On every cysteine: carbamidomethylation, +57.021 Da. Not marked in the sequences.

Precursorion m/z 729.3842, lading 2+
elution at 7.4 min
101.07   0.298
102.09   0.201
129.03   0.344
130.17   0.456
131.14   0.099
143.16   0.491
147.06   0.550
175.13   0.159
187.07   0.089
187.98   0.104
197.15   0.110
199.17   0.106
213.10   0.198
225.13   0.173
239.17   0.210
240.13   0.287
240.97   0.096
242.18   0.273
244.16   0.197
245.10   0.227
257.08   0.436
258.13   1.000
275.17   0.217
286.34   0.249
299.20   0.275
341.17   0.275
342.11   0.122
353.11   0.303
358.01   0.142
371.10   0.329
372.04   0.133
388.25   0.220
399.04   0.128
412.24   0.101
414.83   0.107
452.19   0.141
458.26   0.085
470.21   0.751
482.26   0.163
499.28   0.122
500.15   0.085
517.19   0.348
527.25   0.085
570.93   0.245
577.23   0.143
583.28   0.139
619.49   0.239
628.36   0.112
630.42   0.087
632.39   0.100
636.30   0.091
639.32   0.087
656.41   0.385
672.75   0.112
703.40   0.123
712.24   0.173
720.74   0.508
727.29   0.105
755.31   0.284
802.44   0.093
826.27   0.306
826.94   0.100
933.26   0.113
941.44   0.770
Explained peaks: 129.03 (y1-H2O), 147.06 (y1), 257.08 (y2-H2O), 258.13 (a2), 275.17 (y2), 371.10 (a3), 388.25 (y3), 399.04 (b3), 499.28 (a4 or y4-H2O), 517.19 (y4), 527.25 (b4), 628.36 (a5), 632.39 (y5), 639.32 (b5-NH3), 656.41 (b5), 703.40 (y6), 720.74 (p-H2O²⁺), 755.31 (b6), 802.44 (y7), 826.27 (b7), 941.44 (b8)
Suggested sequence: ERIQEVADELQK
Match confidence: 0.98
Modified residues: none; Precursor mass error: +1.1 ppm; Cleavages seen: 9 of 11; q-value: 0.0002

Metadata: Peptides were produced with trypsin as the protease. What were the spectra measured on? Orbitrap Fusion Lumos. Fragments were measured at unit resolution, so match them within 0.5 m/z.